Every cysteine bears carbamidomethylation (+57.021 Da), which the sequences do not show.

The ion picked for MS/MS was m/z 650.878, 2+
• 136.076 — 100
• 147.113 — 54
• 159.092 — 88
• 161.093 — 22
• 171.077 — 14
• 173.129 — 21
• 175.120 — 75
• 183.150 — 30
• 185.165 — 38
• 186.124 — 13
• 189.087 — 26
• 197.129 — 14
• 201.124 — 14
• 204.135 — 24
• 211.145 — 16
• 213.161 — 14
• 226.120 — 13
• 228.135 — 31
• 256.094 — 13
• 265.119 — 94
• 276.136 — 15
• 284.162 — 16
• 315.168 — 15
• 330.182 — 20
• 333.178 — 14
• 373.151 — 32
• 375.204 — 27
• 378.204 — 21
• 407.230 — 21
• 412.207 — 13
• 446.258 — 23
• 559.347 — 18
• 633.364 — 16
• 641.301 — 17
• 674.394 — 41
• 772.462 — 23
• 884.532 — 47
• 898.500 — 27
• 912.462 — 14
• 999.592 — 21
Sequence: TSLNLNVILEGK
ID confidence: 0.99
Other contenders: none
Theoretical neutral mass: 1299.7398 Da
Backbone bonds with an ion: 8 of 11
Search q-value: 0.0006
Neutral mass: 1299.741 Da
Residues the ladder does not order: T1-S2, N4-L5, N6-V7
Ion assignments:
| m/z | ion |
|---|---|
| 147.11 | y1 +K |
| 204.14 | y2 +G |
| 333.18 | y3 +E |
| 446.26 | y4 +L |
| 559.35 | y5 +I |
| 772.46 | y7 +NV |
| 999.59 | y9 +NL |
| 189.09 | b2 +TS |
| 186.12 | y2-H2O |
| 315.17 | y3-H2O |
| 171.08 | b2-H2O |
| 284.16 | b3-H2O |
| 161.09 | a2 |

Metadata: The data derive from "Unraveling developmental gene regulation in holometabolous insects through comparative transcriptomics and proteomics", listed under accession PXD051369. The sample was obtained from Bombyx mori. Sample details: material: whole animal; time: pupa, day 3 post-pupation; stage: pupa. Proteolysis was carried out with trypsin. The fragmentation method was HCD, and the measurements were made on Orbitrap Exploris 480.